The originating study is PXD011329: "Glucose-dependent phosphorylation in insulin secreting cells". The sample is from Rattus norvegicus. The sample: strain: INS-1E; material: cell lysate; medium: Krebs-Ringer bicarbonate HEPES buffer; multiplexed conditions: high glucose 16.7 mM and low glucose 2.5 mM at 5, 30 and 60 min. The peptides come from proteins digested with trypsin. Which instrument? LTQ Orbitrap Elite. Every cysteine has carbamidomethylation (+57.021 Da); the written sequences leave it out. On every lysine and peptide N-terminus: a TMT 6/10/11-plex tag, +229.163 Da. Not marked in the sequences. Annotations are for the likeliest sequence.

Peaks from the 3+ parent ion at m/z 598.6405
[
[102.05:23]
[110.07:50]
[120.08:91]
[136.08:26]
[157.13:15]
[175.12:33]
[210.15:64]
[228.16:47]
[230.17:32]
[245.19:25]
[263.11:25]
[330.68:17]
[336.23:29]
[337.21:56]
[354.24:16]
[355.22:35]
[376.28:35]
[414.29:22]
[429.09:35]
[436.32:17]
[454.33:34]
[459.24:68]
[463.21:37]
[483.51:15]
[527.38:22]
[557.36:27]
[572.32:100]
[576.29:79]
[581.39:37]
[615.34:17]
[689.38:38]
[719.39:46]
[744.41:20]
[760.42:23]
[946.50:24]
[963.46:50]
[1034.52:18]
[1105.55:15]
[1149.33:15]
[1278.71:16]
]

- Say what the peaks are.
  {"y(1)": 175.12, "y(3)": 463.21, "y(4)": 576.29, "y(5)": 689.38, "b(2)": 459.24, "b(3)": 572.32, "b(4)": 719.39, "b(6)": 963.46, "imm. E": 102.05, "imm. F": 120.08, "tag ion": 230.17}

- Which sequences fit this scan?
  NDIFEDAAILCQR
Reliability: 0.99